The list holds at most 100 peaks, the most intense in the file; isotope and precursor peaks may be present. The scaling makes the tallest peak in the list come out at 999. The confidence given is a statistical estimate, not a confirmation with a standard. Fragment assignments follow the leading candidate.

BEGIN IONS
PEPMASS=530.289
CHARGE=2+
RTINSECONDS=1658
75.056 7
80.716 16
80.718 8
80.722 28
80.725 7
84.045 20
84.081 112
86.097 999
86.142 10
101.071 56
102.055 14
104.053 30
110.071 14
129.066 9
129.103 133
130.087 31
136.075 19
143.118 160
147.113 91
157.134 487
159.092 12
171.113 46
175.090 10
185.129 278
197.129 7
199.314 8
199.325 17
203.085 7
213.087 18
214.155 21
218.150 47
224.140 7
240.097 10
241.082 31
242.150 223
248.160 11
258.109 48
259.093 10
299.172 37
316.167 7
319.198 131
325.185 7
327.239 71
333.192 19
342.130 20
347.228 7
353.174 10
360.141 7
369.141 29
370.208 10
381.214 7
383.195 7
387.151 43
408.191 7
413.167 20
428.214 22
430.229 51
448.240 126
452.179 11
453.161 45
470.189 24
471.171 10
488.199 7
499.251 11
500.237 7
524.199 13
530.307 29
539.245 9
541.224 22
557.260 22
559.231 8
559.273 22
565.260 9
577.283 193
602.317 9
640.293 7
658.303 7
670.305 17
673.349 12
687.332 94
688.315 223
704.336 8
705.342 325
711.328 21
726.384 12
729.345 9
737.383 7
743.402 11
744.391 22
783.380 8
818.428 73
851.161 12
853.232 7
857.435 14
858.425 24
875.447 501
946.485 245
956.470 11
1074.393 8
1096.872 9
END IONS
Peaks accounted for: imm. E-H2O 84.045, imm. K-NH3 84.081, imm. L/I 86.097, imm. Q 101.071, imm. E 102.055, int. AG 129.066, y1-H2O 129.103, y1-NH3 130.087, int. GI-CO 143.118, y1 147.113, a2 157.134, int. GI 171.113, b2 185.129, a3 214.155, y2 218.150, b3-H2O 224.140, int. QE-H2O 240.097, int. EE-H2O 241.082, b3 242.150, int. QE 258.109, int. EE 259.093, int. GIQ 299.172, y3 319.198, int. EET-H2O 342.130, y6 2+ 353.174, int. EET 360.141, int. QEE-H2O 369.141, int. AGIQ 370.208, int. QEE 387.151, int. GIQE 428.214, y4-H2O 430.229, y4 448.240, int. QEET 488.199, int. IQEE 500.237, y5-H2O 559.273, y5 577.283, y6-H2O 687.332, y6-NH3 688.315, y6 705.342, y7 818.428, y8-H2O 857.435, y8-NH3 858.425, y8 875.447, y9 946.485
Possible identities:
  LAGIQEETAK - 0.99
Modified residues: none
Elemental formula: C45H78N12O17
Theoretical neutral mass: 1058.5608 Da
Matched intensity: 86%
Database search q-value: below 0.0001

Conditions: The sample: organism: Treponema phagedenis; material: cell pellet. Peptides were generated by digestion with trypsin. For these measurements the instrument was Q Exactive.